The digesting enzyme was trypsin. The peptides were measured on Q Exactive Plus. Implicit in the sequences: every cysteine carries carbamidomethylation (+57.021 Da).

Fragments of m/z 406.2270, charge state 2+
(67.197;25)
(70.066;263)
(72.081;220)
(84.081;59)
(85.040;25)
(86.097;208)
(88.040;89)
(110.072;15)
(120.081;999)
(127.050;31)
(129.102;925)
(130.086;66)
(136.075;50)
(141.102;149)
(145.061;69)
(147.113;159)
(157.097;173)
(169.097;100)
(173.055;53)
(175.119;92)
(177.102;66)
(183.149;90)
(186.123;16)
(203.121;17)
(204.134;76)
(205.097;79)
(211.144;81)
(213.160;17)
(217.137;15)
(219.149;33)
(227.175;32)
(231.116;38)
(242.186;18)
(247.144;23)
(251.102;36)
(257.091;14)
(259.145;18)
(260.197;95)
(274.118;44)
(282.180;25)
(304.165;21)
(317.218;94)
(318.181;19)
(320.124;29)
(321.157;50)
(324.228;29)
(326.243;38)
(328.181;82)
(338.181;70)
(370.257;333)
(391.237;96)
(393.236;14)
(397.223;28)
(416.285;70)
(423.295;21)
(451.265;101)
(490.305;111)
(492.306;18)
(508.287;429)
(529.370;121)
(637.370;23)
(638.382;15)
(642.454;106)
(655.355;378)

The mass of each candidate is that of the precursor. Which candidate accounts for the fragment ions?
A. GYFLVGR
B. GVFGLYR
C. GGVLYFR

Answer: B
b and y ions matched to peaks: 1 for A, 8 for B and 1 for C.

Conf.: 95%
Peak labels: 175.119: y1, 338.181: y2, 451.265: y3, 508.287: y4, 655.355: y5, 328.181: y5^2, 157.097: b2, 304.165: b3, 321.157: y2-NH3, 129.102: a2, 397.223: prec-H2O^2, 177.102: internal FG-CO, 205.097: internal FG, 219.149: internal VF-CO, 247.144: internal VF, 318.181: internal FGL, 72.081: Imm-V, 86.097: Imm-L/I, 120.081: Imm-F, 136.075: Imm-Y